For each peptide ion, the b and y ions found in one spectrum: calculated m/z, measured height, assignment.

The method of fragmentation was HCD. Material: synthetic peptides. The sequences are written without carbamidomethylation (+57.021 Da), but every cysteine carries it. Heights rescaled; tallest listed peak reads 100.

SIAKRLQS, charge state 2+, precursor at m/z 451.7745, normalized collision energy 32
- 702.4257,100.0 [y6+]
- 631.3886,19.0 [y5+]
- 351.7165,18.0 [y6++]
- 201.1234,17.0 [b2+]
- 408.2585,13.0 [y7++]
- 503.2936,7.0 [y4+]
- 556.3566,3.0 [b5+]
- 316.1979,2.0 [y5++]
- 399.2532,2.0 [b7++]
- 815.5098,2.0 [y7+]
- 272.1605,1.0 [b3+]

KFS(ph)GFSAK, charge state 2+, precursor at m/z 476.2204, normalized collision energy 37
- 147.1128,100.0 [y1+]
- 305.1819,54.6 [y3+]
- 218.1499,43.2 [y2+]
- 276.1707,31.8 [b2+]
- 509.2718,22.7 [y5+]
- 452.2504,11.4 [y4+]
- 676.2702,6.8 [y6+]
- 647.2589,2.3 [b5+]
- 734.2909,2.3 [b6+]

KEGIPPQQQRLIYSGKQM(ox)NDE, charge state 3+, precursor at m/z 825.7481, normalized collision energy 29
- 1024.4969,100.0 [y17++]
- 428.2504,34.5 [b4+]
- 258.1448,17.9 [b2+]
- 975.9705,11.9 [y16++]
- 1109.5497,7.1 [y19++]
- 694.9041,4.8 [b12++]
- 1087.4360,4.8 [y9+]
- 1174.0709,4.8 [y20++]
- 148.0604,3.6 [y1+]
- 315.1663,3.6 [b3+]
- 524.1657,3.6 [y4+]
- 652.2243,3.6 [y5+]
- 848.4625,3.6 [b15++]
- 912.5099,3.6 [b16++]
- 924.3727,2.4 [y8+]
- 525.3031,1.2 [b5+]
- 638.3621,1.2 [b11++]

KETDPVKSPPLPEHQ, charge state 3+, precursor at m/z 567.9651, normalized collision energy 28
- 409.2138,100.0 [y7++]
- 614.8379,43.0 [y11++]
- 720.3675,39.0 [y6+]
- 817.4203,39.0 [y7+]
- 474.2195,35.0 [b4+]
- 510.2307,32.0 [y4+]
- 670.3406,30.0 [b6+]
- 798.4356,23.0 [b7+]
- 147.0764,19.0 [y1+]
- 787.3965,19.0 [y14++]
- 885.4677,18.0 [b8+]
- 904.4523,18.0 [y8+]
- 443.2375,17.0 [b8++]
- 778.4094,16.0 [b14++]
- 452.7298,13.0 [y8++]
- 722.8752,13.0 [y13++]
- 284.1353,12.0 [y2+]
- 491.7638,12.0 [b9++]
- 516.7773,11.0 [y9++]
- 360.6874,8.0 [y6++]
- 709.8799,8.0 [b13++]
- 596.8323,7.0 [b11++]
- 623.3148,5.0 [y5+]
- 571.2722,3.0 [b5+]
- 672.3513,3.0 [y12++]
- 1032.5472,3.0 [y9+]
- 258.1448,2.0 [b2+]
- 540.2902,2.0 [b10++]
- 359.1925,1.0 [b3+]
- 399.7214,1.0 [b7++]

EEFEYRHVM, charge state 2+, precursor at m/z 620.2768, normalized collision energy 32
- 981.4611,100.0 [y7+]
- 705.3501,96.0 [y5+]
- 834.3927,70.0 [y6+]
- 259.0925,59.0 [b2+]
- 991.4268,54.0 [b7+]
- 854.3679,43.0 [b6+]
- 491.2342,39.0 [y7++]
- 249.1267,37.0 [y2+]
- 496.2170,33.0 [b7++]
- 542.2867,29.0 [y4+]
- 545.7513,26.0 [b8++]
- 150.0583,19.0 [y1+]
- 386.1856,13.0 [y3+]
- 353.1787,12.0 [y5++]
- 555.7555,12.0 [y8++]
- 406.1609,7.0 [b3+]
- 1090.4952,6.0 [b8+]
- 1110.5037,6.0 [y8+]
- 417.7000,5.0 [y6++]
- 535.2035,4.0 [b4+]

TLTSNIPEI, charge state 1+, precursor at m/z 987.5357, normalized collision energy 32
- 358.1973,100.0 [y3+]
- 630.3457,54.0 [b6+]
- 215.1390,44.0 [b2+]
- 517.2617,42.0 [b5+]
- 316.1867,29.0 [b3+]
- 471.2813,14.0 [y4+]
- 585.3243,12.0 [y5+]
- 261.1445,6.0 [y2+]
- 403.2187,5.0 [b4+]

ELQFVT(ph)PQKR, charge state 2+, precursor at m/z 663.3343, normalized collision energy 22
- 528.3253,100.0 [y4+]
- 955.4761,67.0 [y7+]
- 709.3393,62.0 [y5+]
- 542.2710,46.0 [y8++]
- 371.1925,40.0 [b3+]
- 808.4077,40.0 [y6+]
- 175.1190,27.0 [y1+]
- 617.3293,24.0 [b5+]
- 518.2609,21.0 [b4+]
- 598.8130,21.0 [y9++]
- 478.2417,18.0 [y7++]
- 303.2139,14.0 [y2+]
- 243.1339,10.0 [b2+]
- 1083.5347,8.0 [y8+]
- 1151.5497,7.0 [b9+]